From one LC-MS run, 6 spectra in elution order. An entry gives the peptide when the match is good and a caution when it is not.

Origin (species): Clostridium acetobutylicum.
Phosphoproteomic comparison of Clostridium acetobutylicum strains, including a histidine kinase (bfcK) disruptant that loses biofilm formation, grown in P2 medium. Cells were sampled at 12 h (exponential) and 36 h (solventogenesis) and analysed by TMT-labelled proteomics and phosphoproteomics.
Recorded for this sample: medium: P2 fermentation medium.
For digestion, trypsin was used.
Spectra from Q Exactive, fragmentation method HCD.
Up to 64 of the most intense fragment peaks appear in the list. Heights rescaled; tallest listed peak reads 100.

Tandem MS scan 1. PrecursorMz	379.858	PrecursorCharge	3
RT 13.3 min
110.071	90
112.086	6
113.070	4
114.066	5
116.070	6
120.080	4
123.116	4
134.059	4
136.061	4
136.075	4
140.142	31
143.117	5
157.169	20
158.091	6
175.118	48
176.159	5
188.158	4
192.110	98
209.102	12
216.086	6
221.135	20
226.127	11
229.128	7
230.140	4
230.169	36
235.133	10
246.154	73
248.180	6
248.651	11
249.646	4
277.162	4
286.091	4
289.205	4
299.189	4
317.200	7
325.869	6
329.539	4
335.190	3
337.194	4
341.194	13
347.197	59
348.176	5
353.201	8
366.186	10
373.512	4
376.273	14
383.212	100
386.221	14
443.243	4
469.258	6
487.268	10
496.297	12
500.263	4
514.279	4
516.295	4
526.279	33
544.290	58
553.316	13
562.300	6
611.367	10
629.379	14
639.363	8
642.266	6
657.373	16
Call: (tmt)-SS(ph)TGLHAR 55%; (tmt)-SST(ph)GLHAR 40%; (tmt)-S(ph)STGLHAR 5%
Measured neutral mass: 1136.552 Da
Peak assignments, taking the likeliest candidate:
Imm-H: 110.071
Imm-R-NH3: 112.086
y1-NH3: 158.091
y1: 175.118
y3++: 192.110
int(HA): 209.102
y2-NH3: 229.128
tag ion: 230.169
y2: 246.154
y4++: 248.651
y5++: 277.162
a1: 289.205
b1: 317.200
precursor-H3PO4+++: 347.197
y3-NH3: 366.186
y3: 383.212
b2-H3PO4: 386.221
b3-H3PO4: 487.268
y4: 496.297
b4-H3PO4: 544.290
y5: 553.316
b4: 642.266
b5-H3PO4: 657.373

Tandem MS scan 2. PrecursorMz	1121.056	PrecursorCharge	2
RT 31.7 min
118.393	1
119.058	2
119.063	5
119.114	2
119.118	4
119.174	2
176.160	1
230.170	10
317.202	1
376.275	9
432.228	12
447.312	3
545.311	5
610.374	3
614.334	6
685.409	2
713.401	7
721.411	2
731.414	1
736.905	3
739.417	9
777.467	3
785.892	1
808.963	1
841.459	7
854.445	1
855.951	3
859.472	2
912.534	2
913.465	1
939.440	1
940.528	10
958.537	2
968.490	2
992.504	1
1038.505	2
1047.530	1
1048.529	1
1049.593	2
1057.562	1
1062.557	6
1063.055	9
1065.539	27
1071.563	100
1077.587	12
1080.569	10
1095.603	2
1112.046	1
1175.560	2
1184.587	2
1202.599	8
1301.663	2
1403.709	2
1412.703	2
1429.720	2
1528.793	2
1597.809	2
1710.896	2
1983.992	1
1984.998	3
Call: (tmt)-SDLS(ph)VQVHPNDEYAK(tmt) with an M+1 precursor 99%
Measured neutral mass: 2240.097 Da (M+1 peak)
Order taken from the database: none
Peak assignments:
tag ion: 230.170
b1: 317.202
y1: 376.275
b2: 432.228
y2: 447.312
b3: 545.311
y3: 610.374
b4-H3PO4: 614.334
b5-H3PO4: 713.401
y4-H2O: 721.411
y4: 739.417
b6-H3PO4: 841.459
y5: 854.445
y13-H3PO4++: 855.951
y14-H3PO4++: 913.465
b6: 939.440
b7-H3PO4: 940.528
y6: 968.490
b7: 1038.505
y7-H2O: 1047.530
y7-H2O isotope: 1048.529
y7: 1065.539
precursor-H3PO4++: 1071.563
b8-H3PO4: 1077.587
precursor-NH3++: 1112.046
b8: 1175.560
y8-H2O: 1184.587
y8: 1202.599
y9: 1301.663
b11-H3PO4: 1403.709
y10-NH3: 1412.703
y10: 1429.720
y11: 1528.793
y12-H3PO4: 1597.809
y13-H3PO4: 1710.896

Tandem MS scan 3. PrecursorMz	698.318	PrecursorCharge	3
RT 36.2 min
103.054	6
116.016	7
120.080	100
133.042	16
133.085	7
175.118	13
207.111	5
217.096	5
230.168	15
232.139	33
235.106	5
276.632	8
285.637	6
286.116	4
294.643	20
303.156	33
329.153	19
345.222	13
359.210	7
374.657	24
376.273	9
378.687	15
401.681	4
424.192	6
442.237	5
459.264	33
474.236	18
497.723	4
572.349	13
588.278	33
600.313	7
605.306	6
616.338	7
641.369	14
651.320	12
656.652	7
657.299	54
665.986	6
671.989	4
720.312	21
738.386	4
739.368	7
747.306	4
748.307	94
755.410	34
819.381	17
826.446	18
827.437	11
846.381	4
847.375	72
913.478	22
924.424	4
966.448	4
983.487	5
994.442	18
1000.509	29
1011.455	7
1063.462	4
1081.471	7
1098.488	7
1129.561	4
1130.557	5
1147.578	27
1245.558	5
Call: (tmt)-EN(deam)NC(cam)VFSSANS(ph)INIGR with an M+1 precursor 90%
Measured neutral mass: 2091.932 Da (M+1 peak)
Order taken from the database: A9-S11
Peak assignments:
Imm-F: 120.080
Imm-C(cam): 133.042
y1: 175.118
int(FS-CO): 207.111
int(FS-H2O): 217.096
tag ion: 230.168
y2: 232.139
int(FS): 235.106
y3: 345.222
b1: 359.210
y4-NH3: 442.237
y4: 459.264
b2: 474.236
y5: 572.349
b3: 588.278
y6-H3PO4: 641.369
a4: 720.312
b4: 748.307
y7-H3PO4: 755.410
a5: 819.381
y8-H3PO4: 826.446
b5: 847.375
y9-H3PO4: 913.478
y8: 924.424
a6: 966.448
b6: 994.442
y10-H3PO4: 1000.509
y9: 1011.455
b7-H2O: 1063.462
b7: 1081.471
y10: 1098.488
y11-H3PO4: 1147.578
y11: 1245.558

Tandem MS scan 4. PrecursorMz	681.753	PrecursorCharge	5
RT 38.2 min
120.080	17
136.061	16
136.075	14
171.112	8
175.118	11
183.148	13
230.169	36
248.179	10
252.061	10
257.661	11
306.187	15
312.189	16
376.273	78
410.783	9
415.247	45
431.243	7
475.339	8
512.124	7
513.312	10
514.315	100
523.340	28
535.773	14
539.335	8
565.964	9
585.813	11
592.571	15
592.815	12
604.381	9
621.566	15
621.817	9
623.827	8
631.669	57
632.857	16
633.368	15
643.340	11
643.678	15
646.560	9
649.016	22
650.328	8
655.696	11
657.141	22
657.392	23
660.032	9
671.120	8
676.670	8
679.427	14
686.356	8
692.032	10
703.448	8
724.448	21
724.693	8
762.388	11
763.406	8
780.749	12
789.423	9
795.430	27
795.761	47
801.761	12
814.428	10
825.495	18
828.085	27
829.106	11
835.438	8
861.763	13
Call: (tmt)-NAVPITPT(ph)LN(deam)REQLS(ph)TSEENSK(tmt)K(tmt) 20%; (tmt)-NAVPITPT(ph)LNREQLS(ph)TSEEN(deam)SK(tmt)K(tmt) 20%; (tmt)-NAVPITPT(ph)LNREQLS(ph)TSEENSK(tmt)K(tmt) with an M+1 precursor 10%; (tmt)-NAVPITPTLNREQLS(ph)T(ph)SEENSK(tmt)K(tmt) with an M+1 precursor 5%
Measured neutral mass: 3403.729 Da
Peak assignments, taking the likeliest candidate:
tag ion: 230.169
int(PIT): 312.189
y1: 376.273
y3++: 410.783
b2: 415.247
b3: 514.315
b5: 724.448
b6: 825.495

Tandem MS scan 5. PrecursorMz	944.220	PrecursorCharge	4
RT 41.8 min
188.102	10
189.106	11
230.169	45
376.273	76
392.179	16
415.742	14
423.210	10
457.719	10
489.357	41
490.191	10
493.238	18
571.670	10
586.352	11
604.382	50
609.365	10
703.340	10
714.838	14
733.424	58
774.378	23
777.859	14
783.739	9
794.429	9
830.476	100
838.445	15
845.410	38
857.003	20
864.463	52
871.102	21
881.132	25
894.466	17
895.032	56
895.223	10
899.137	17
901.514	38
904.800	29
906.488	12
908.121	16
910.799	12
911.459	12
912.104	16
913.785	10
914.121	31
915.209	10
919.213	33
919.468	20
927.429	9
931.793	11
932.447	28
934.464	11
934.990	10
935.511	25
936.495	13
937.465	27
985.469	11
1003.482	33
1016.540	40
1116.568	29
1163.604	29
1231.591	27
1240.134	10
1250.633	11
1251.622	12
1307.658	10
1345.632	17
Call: (tmt)-EK(tmt)VNELS(ph)K(tmt)DIGS(ph)ESTEDQAMEDIK(tmt) with an M+2 precursor 35%; (tmt)-EK(tmt)VNELS(ph)K(tmt)DIGSES(ph)TEDQAMEDIK(tmt) with an M+2 precursor 30%; (tmt)-EK(tmt)VNELS(ph)K(tmt)DIGSEST(ph)EDQAMEDIK(tmt) with an M+2 precursor 20%
Measured neutral mass: 3772.851 Da (M+2 peak)
Peak assignments, taking the likeliest candidate:
tag ion: 230.169
y1: 376.273
y2: 489.357
b6++: 586.352
y3: 604.382
y4: 733.424
b9-H3PO4++: 857.003
y5: 864.463
precursor-H3PO4++++: 919.213
precursor-H3PO4++++ isotope: 919.468
y15-H3PO4++: 932.447

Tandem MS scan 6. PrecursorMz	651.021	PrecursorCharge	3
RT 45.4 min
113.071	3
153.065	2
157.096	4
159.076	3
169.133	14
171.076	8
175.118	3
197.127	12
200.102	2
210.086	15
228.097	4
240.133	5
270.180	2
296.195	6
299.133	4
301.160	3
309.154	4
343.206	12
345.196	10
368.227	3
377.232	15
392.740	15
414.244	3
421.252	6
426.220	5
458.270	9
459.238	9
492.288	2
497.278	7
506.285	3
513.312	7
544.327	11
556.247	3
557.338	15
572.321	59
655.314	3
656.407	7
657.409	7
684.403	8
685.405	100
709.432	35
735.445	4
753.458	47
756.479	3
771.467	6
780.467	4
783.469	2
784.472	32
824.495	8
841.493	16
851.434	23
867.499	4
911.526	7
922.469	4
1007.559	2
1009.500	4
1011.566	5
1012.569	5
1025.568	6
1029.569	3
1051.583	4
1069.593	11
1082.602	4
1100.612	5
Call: (tmt)-N(deam)GGILVGTSAPVVLTS(ph)R 90%
Measured neutral mass: 1950.041 Da
Order taken from the database: P11-V12, L14-S16
Peak assignments:
int(VG): 157.096
int(GT): 159.076
int(PV-CO): 169.133
y1: 175.118
int(PV): 197.127
int(LVG): 270.180
int(PVV): 296.195
b1: 345.196
y7-H3PO4++: 377.232
y7++: 426.220
y4-H3PO4: 458.270
b3: 459.238
a4: 544.327
y4: 556.247
y5-H3PO4: 557.338
b4: 572.321
y5: 655.314
y6-H3PO4: 656.407
a5: 657.409
b5: 685.405
y7-H3PO4: 753.458
a6: 756.479
b6: 784.472
y8-H3PO4: 824.495
b7: 841.493
y7: 851.434
y9-H3PO4: 911.526
y8: 922.469
y9: 1009.500
b9-H2O: 1011.566
y10-H3PO4: 1012.569
b9: 1029.569
y11-H3PO4: 1069.593
b10-H2O: 1082.602
b10: 1100.612